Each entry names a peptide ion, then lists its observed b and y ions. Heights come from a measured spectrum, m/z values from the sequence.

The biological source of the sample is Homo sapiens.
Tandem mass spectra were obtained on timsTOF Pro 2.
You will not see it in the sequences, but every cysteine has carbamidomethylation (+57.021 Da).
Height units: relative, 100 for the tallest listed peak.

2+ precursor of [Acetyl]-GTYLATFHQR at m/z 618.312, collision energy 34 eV
> 303.178 51 (y2)
> 587.305 72 (y4)
> 688.353 69 (y5)
> 759.390 100 (y6)
> 872.474 59 (y7)

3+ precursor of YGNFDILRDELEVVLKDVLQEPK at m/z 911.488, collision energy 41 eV
> 478.774 57 (y8(2+))
> 501.267 36 (y4)
> 612.288 45 (b10(2+))
> 713.419 13 (y6)
> 733.352 53 (b12(2+))
> 755.448 32 (y13(2+))
> 782.886 100 (b13(2+))
> 828.446 87 (y7)
> 955.533 33 (y16(2+))
> 956.541 20 (y8)
> 1068.617 65 (y18(2+))
> 1396.805 47 (y12)
> 1465.696 45 (b12)

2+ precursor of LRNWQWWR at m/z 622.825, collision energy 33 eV
> 361.198 56 (y2)
> 384.235 30 (b3)
> 547.278 60 (y3)
> 675.336 96 (y4)
> 698.373 26 (b5)
> 861.415 34 (y5)
> 884.453 100 (b6)
> 975.458 73 (y6)
> 1070.532 60 (b7)

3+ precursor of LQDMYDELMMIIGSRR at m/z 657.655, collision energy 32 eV
> 651.281 16 (b5)
> 660.842 89 (y11(2+))
> 742.373 100 (y12(2+))
> 807.894 66 (y13(2+))
> 865.407 98 (y14(2+))
> 929.436 44 (y15(2+))

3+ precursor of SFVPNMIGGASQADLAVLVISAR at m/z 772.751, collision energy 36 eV
> 235.108 20 (b2)
> 246.156 29 (y2)
> 333.188 65 (y3)
> 334.176 20 (b3)
> 379.250 31 (y7(2+))
> 414.769 34 (y8(2+))
> 446.272 35 (y4)
> 545.341 80 (y5)
> 658.425 100 (y6)
> 676.312 14 (b6)
> 757.493 7 (y7)
> 789.396 7 (b7)
> 828.530 37 (y8)
> 846.418 14 (b8)
> 941.614 28 (y9)
> 974.476 22 (b10)
> 992.038 19 (y20(2+))
> 1056.641 27 (y10)
> 1061.508 6 (b11)
> 1127.678 21 (y11)
> 1260.604 7 (b13)
> 1375.631 7 (b14)